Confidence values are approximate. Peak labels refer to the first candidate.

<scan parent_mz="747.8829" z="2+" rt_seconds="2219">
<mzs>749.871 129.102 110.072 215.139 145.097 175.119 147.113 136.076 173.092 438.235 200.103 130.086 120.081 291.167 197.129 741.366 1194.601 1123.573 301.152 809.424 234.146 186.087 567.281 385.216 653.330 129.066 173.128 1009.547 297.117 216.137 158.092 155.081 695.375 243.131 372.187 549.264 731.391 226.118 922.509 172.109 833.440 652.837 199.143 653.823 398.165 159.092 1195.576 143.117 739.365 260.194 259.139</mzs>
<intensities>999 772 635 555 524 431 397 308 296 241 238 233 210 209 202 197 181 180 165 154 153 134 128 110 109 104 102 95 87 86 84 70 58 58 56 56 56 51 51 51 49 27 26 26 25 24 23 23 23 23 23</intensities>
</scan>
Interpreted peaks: y1-H2O at 129.102, a2 at 145.097, y1 at 147.113, b2 at 173.092, y4 at 438.235, int AQ at 200.103, y1-NH3 at 130.086, Imm-F at 120.081, y3 at 291.167, y11 at 1194.601, y10 at 1123.573, b3 at 301.152, y7 at 809.424, y2 at 234.146, int AN at 186.087, y5 at 567.281, y12-NH3++ at 653.330, y9 at 1009.547, y2-H2O at 216.137, int AN-CO at 158.092, b2-H2O at 155.081, y6 at 695.375, b4 at 372.187, y5-H2O at 549.264, y8 at 922.509, int AQ-CO at 172.109, y12-H2O++ at 652.837, parent-NH3++ at 739.365
Candidate: TAQANSLNKEFGSK (confidence 99%)
Molecular formula: C63H103N19O23
Calculated monoisotopic mass: 1493.7474 Da
Share of listed intensity explained: 55%
Cleavages seen: 12 of 13
Measured neutral mass: 1493.751 Da
Residues the ladder does not order: T1-A2

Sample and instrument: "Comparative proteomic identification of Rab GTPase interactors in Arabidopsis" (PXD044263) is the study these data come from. Species of origin: Arabidopsis thaliana. Sample details: strain: Col-0; material: roots; treatment: naphthyl acetic acid; dose: 5 µM; time: 3 days after treatment (17 days growth); medium: 0.3x Murashige and Skoog, 1% sucrose, liquid; extract: anti-GFP co-immunoprecipitation of crosslinked microsomes. Enzymatic digestion was performed using trypsin. What were the spectra measured on? Q Exactive.